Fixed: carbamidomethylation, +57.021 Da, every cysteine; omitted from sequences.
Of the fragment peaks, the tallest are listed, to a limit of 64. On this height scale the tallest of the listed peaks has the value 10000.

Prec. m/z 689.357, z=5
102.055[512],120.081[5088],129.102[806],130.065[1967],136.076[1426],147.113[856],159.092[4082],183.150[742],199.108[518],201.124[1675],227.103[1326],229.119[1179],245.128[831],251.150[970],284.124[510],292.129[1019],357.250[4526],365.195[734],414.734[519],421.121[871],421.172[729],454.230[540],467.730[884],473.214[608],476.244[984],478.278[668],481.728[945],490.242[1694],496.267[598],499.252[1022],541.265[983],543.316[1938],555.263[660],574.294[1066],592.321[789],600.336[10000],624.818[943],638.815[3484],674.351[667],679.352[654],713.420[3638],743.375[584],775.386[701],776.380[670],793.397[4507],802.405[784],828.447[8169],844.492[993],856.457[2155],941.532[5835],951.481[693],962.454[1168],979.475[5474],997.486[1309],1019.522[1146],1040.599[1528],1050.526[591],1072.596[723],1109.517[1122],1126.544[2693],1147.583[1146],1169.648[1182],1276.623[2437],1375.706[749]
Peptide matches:
1. LHNLNSNWFPEGSKPFIYQEVIDLGGEPIK selected as M+1 - fairly confident
Formula: C160H237N39O46; Calculated monoisotopic mass: 3440.7405 Da; Intensity explained: 74%; Stretches of unproven order: L1-H2, P10-Q19, G26-E27, P28-I29
Annotated peaks:
102.055[512] = imm E,120.081[5088] = imm F,129.102[806] = y1-H2O,130.065[1967] = ?,136.076[1426] = imm Y,147.113[856] = y1,159.092[4082] = imm W,183.150[742] = ?,199.108[518] = int. PE-CO,201.124[1675] = int. EV-CO,227.103[1326] = int. PE,229.119[1179] = int. EV,245.128[831] = int. FP,251.150[970] = b2,284.124[510] = int. PEG,292.129[1019] = int. YQ,357.250[4526] = y3,365.195[734] = b3,414.734[519] = ?,421.121[871] = ?,421.172[729] = int. YQE,454.230[540] = ?,467.730[884] = ?,473.214[608] = ?,476.244[984] = ?,478.278[668] = b4,481.728[945] = b8-NH3^2,490.242[1694] = b8^2,496.267[598] = ?,499.252[1022] = int. PEGSK,541.265[983] = ?,543.316[1938] = y5,555.263[660] = b9-NH3^2,574.294[1066] = ?,592.321[789] = b5,600.336[10000] = y6,624.818[943] = ?,638.815[3484] = ?,674.351[667] = ?,679.352[654] = b6,713.420[3638] = y7,743.375[584] = ?,775.386[701] = b7-H2O,776.380[670] = ?,793.397[4507] = b7,802.405[784] = ?,828.447[8169] = y8,844.492[993] = ?,856.457[2155] = ?,941.532[5835] = y9,951.481[693] = a8,962.454[1168] = b8-NH3,979.475[5474] = b8,997.486[1309] = ?,1019.522[1146] = ?,1040.599[1528] = y10,1050.526[591] = ?,1072.596[723] = ?,1109.517[1122] = b9-NH3,1126.544[2693] = b9,1147.583[1146] = ?,1169.648[1182] = y11,1276.623[2437] = ?,1375.706[749] = ?

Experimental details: Species sampled: Homo sapiens. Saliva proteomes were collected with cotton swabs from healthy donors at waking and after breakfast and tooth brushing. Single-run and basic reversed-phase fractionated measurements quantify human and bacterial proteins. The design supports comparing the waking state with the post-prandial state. Recorded for this sample: material: saliva; clinical group: healthy. Proteolysis: trypsin. Tandem mass spectra were obtained by HCD.